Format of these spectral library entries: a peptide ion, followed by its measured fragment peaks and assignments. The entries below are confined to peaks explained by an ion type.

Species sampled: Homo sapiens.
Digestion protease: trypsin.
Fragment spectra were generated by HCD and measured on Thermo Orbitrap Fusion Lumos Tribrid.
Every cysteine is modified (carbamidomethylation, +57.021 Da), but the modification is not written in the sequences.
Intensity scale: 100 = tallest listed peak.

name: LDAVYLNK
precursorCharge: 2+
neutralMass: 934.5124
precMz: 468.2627
m/z (Th)	INTENSITY	annotation
84.081	10	immonium K-NH3
86.096	100	immonium L/I
87.055	7	immonium N
88.039	4	immonium D
129.102	17	y1-H2O+
130.086	7	y1-NH3+
136.075	16	immonium Y
147.112	12	y1+
201.123	9	a2+
229.118	5	b2+
261.160	4	y2+
286.140	13	int(DAV)
334.176	4	int(AVY)
374.240	11	y3+
449.204	5	int(DAVY)
537.305	6	y4+
707.407	3	y6+
822.437	4	y7+
Chance of being right: 0.98

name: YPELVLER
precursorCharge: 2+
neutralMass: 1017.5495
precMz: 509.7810
m/z (Th)	INTENSITY	annotation
84.044	14	immonium E-H2O
86.096	68	immonium L/I
102.055	7	immonium E
136.075	100	immonium Y
158.091	7	y1-NH3+
175.118	54	y1+
199.107	39	int(PE-CO)
213.158	5	int(LV)
215.138	7	int(EL-CO)
227.102	50	int(PE)
233.128	21	a2+
243.135	8	int(EL)
261.122	11	b2+
287.134	7	y2-NH3+
304.161	8	y2+
340.186	18	int(PEL)
390.165	7	b3+
400.217	8	y3-NH3+
417.246	25	y3+
419.245	9	y7-H2O++
428.250	42	y7++
516.314	44	y4+
629.398	76	y5+
740.425	7	y6-H2O+
758.441	52	y6+
855.492	16	y7+
Chance of being right: 0.99